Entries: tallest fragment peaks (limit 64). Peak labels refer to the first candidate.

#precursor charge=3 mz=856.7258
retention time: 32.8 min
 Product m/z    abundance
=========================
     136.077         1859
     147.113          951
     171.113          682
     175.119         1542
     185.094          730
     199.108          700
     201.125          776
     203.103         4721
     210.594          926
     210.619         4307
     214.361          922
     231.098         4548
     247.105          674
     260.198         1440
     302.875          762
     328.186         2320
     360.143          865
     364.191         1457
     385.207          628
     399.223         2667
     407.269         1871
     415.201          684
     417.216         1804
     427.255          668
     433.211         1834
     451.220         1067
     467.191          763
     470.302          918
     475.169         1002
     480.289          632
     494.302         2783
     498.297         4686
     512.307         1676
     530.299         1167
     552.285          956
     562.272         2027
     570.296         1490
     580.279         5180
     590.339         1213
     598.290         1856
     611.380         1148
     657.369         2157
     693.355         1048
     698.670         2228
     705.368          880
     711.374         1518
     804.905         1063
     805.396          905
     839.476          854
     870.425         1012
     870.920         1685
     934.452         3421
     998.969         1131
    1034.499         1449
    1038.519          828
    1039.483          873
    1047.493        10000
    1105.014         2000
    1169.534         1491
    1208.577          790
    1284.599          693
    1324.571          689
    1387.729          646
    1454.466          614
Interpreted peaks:
mz,ion
175.12,y_1
203.10,a_2
231.10,b_2
360.14,b_3
417.22,MSVV internal
475.17,b_4
590.34,y_5
705.37,y_6
804.91,y_15^2
870.43,y_16^2
870.92,y_16^2+i
934.45,y_18^2
998.97,y_19^2
1047.49,y_20^2
1105.01,y_21^2
1169.53,y_22^2
Candidate sequences:
- TEEDPEGAMSVVSVETSDDGTTRR: highly likely, 90%
Modified residues: none; Theoretical neutral mass: 2567.1293 Da; Precursor error: +10.2 ppm; Explained intensity: 36%; Bonds covered: 10 of 23; Protein's organism: Homo sapiens; Order taken from the database: T1-E2, G7-A8, S10-D18, G20-R23

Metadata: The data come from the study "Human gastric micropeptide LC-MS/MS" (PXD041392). The biological material was derived from Homo sapiens. Protease: trypsin. Spectra from Orbitrap Fusion Lumos, fragmentation method HCD.